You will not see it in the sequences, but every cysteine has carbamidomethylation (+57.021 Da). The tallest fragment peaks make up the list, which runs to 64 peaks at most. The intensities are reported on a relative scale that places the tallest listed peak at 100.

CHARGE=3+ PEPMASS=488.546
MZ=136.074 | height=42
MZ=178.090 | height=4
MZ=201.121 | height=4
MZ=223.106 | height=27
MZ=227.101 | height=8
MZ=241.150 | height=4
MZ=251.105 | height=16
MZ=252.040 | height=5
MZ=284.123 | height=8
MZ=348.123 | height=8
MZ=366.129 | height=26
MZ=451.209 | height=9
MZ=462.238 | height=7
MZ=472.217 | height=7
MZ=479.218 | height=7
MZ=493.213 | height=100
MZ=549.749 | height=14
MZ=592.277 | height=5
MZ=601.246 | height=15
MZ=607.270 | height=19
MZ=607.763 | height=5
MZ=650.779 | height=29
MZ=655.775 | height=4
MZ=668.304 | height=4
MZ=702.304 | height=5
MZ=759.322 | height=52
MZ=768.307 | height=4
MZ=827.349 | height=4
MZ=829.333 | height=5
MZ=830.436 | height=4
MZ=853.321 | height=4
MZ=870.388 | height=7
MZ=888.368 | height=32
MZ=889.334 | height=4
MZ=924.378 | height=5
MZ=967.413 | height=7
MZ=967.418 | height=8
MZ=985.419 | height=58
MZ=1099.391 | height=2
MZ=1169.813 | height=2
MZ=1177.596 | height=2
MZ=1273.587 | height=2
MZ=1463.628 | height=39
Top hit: YSDIPEGTECHR (confident)
Elemental formula: C60H90N18O23S | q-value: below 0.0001 | Organism: Sus scrofa | Neutral mass: 1462.616 Da | Order not fixed by the main ion series: C10-R12
Assignments:
* 493.21 = y8++
* 985.42 = y8
* 759.32 = y6
* 136.07 = imm. Y
* 1463.63 = parent
* 888.37 = y7
* 650.78 = y11++
* 223.11 = a2
* 366.13 = b3
* 607.27 = y10++
* 251.11 = b2
* 601.25 = y4
* 549.75 = y9++
* 284.12 = int PEG
* 348.12 = b3-H2O
* 472.22 = y3
* 479.22 = b4
* 967.41 = y8-H2O
* 702.30 = y5

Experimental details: The sample derives from Sus scrofa domesticus. Conditions of this sample: material: spermatozoa. Enzymatic digestion was performed using trypsin. The peptides were measured on TripleTOF 5600.